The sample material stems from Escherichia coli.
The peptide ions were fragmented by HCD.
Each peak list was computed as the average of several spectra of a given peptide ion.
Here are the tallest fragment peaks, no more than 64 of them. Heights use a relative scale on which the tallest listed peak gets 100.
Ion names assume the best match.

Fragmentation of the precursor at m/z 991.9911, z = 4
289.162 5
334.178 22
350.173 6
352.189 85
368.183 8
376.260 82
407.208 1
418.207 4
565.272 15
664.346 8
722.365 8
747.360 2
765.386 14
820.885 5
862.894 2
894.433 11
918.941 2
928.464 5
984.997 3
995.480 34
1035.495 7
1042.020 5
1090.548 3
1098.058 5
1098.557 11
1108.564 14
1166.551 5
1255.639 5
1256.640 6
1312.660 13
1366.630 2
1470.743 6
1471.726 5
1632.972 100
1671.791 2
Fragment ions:
- y2, 289.162
- y3, 418.207
- y4, 565.272
- y5, 664.346
- y6, 765.386
- y7, 894.433
- y8, 995.480
- y9, 1108.564
- y10, 1255.639
- y11, 1312.660
- y13, 1470.743
- b4, 407.208
- b7, 722.365
- b10, 1035.495
- b11, 1166.551
- b14^2+, 747.360
- b15^2+, 820.885
- b19^2+, 1042.020
- b20^2+, 1098.557
- y9-H2O, 1090.548
- b16-NH3^2+, 862.894
- b17-H2O^2+, 918.941
- y10 isotope, 1256.640
- y13 isotope, 1471.726
Matches:
- TAPHPAFPTDMQAQFTLLN(+0.98)LVAEGTGFITETVFENR (98%)
Theoretical neutral mass: 3963.9353 Da; Matched intensity: 37%; From protein: UDP-N-acetylglucosamine 1-carboxyvinyltransferase (murA, P0A749); Species: Escherichia coli; Residues whose order the peaks leave open: T1-H4, P5-F7, P8-D10, Q12-Q14, T16-N19, V21-E23, G24-T25, N35-R36